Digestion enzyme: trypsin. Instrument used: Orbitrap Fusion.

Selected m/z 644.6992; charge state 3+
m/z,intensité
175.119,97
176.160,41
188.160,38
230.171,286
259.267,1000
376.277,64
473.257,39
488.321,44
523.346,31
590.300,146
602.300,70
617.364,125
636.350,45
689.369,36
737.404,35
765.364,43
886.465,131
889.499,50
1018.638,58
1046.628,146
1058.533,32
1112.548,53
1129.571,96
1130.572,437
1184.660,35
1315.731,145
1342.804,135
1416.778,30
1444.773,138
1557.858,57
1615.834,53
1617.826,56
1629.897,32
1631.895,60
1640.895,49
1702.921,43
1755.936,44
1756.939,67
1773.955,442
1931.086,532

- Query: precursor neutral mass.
  1931.076 Da = 3 × (m/z − 1.00728).

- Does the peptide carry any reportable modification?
  Affirmative: a TMT 6/10/11-plex tag on the N-terminus and a TMT 6/10/11-plex tag on K6.

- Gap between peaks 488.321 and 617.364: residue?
  gap=129.043; residue=glutamate (E); residue mass=129.043

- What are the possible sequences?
  (+229.16)-ASSDVK(+229.16)PGDELTVR
Probability: 99%

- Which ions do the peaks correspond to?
  175.119 y1
230.171 cleaved tag
488.321 y4
590.300 b4
617.364 y5
689.369 b5
886.465 y8
1018.638 a6
1046.628 b6
1315.731 b9
1342.804 y10
1416.778 a10
1444.773 b10
1557.858 b11
1631.895 y13
1640.895 b12-18

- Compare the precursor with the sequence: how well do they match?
  The m/z calculates to 644.6983, so the error is +1.5 ppm.

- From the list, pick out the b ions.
  b4, b5, b6, b9, b10 and b11.